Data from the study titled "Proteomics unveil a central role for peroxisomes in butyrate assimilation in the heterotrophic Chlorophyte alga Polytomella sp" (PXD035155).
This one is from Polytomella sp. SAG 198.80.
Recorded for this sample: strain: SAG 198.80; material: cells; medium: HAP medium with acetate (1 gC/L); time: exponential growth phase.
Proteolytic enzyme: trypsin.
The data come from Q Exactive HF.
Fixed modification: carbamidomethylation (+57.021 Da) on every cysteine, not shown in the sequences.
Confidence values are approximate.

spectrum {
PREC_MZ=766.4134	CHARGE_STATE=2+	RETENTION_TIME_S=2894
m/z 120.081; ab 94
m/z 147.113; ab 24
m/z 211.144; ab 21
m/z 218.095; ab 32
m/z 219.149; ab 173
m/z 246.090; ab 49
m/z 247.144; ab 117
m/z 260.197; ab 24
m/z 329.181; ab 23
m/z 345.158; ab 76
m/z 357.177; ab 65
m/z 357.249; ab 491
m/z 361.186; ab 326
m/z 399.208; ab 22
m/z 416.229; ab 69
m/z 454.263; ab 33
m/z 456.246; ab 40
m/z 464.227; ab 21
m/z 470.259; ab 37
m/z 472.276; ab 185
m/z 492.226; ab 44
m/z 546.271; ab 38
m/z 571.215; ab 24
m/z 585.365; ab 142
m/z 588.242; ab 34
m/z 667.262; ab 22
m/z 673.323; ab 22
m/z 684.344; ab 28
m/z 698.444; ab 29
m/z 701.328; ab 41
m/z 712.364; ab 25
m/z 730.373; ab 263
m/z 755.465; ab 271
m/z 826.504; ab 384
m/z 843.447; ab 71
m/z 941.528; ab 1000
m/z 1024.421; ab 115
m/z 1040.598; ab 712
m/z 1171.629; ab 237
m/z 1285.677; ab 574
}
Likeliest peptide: FVNMVDAGIIDPLK - 99%
Mods: none; Elemental formula: C70H114N16O20S; Theoretical neutral mass: 1530.8116 Da; Explained intensity: 85%; Protein: Uncharacterized protein (PPAR00522_LOCUS16355, A0A7S0YJP8); Position in protein: 121-134; Residues whose order the peaks leave open: F1-V2
Marked peaks: immonium F 120.081 | y(1) 147.113 | internal PL 211.144 | internal NM-CO 218.095 | a(2) 219.149 | internal NM 246.090 | b(2) 247.144 | y(2) 260.197 | internal VNM 345.158 | internal DAGI 357.177 | y(3) 357.249 | b(3) 361.186 | y(4)-H2O 454.263 | y(4) 472.276 | b(4) 492.226 | y(5) 585.365 | y(6) 698.444 | y(7) 755.465 | y(8) 826.504 | y(9) 941.528 | y(10) 1040.598 | y(11) 1171.629 | y(12) 1285.677